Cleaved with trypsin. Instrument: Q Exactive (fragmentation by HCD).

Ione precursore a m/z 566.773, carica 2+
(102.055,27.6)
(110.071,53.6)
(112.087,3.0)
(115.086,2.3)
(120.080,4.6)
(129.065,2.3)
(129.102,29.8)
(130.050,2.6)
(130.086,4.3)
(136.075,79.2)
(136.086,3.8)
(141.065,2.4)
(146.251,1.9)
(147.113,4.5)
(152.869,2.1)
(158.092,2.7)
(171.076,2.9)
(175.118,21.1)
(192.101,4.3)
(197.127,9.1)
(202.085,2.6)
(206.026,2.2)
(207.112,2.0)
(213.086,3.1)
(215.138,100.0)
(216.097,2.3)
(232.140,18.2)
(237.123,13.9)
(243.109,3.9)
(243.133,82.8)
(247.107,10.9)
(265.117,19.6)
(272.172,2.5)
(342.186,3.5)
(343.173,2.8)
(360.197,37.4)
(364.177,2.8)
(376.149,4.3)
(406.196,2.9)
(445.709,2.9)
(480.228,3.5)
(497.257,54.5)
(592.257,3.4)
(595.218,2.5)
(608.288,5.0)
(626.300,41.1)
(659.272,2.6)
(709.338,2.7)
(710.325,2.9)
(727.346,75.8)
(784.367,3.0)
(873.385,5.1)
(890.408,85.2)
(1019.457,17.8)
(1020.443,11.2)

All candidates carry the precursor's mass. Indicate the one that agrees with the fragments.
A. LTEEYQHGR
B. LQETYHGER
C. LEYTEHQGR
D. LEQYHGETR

Selected: C, LEYTEHQGR.

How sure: confident
Identified fragments:
- 102.055: immonium E
- 110.071: immonium H
- 112.087: immonium R-NH3
- 136.075: immonium Y
- 158.092: y1-NH3
- 175.118: y1
- 215.138: a2
- 232.140: y2
- 237.123: YT-CO internal
- 243.133: b2
- 247.107: YT-H2O internal
- 265.117: YT internal
- 342.186: y3-H2O
- 343.173: y3-NH3
- 360.197: y3
- 364.177: y6++
- 406.196: b3
- 445.709: y7++
- 480.228: y4-NH3
- 497.257: y4
- 608.288: y5-H2O
- 626.300: y5
- 709.338: y6-H2O
- 710.325: y6-NH3
- 727.346: y6
- 873.385: y7-NH3
- 890.408: y7
- 1019.457: y8